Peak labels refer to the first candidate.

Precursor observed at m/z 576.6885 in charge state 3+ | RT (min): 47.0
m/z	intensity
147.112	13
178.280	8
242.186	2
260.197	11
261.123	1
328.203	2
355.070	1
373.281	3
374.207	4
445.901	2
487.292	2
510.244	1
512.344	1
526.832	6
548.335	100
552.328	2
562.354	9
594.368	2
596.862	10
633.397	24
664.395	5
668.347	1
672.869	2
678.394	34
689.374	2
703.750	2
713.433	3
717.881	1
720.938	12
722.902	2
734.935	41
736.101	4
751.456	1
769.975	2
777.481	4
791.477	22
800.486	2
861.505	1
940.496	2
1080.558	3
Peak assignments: 147.112: y(1) | 260.197: y(2) | 373.281: y(3) | 633.397: y(5) | 861.505: y(7) | 328.203: b(5)^2+ | 548.335: b(9)^2+ | 596.862: b(10)^2+ | 678.394: b(11)^2+ | 734.935: b(12)^2+ | 791.477: b(13)^2+ | 242.186: y(2)-18 | 751.456: b(6)-17 | 261.123: internal PY | 374.207: internal PYL | 487.292: internal PYLL
Candidate: [+43.0058]-VRVTRLVLDPYLLK
Confidence: medium
Alternatives: -
Measured neutral mass: 1727.044 Da

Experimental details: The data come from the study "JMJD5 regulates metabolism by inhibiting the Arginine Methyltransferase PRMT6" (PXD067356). Species in the dataset: Homo sapiens and Mus musculus. Conditions of this sample: genotype: JMJD5 catalytically dead mutant. The protease here was trypsin. Fragmentation by HCD; spectra measured on Orbitrap Fusion Lumos.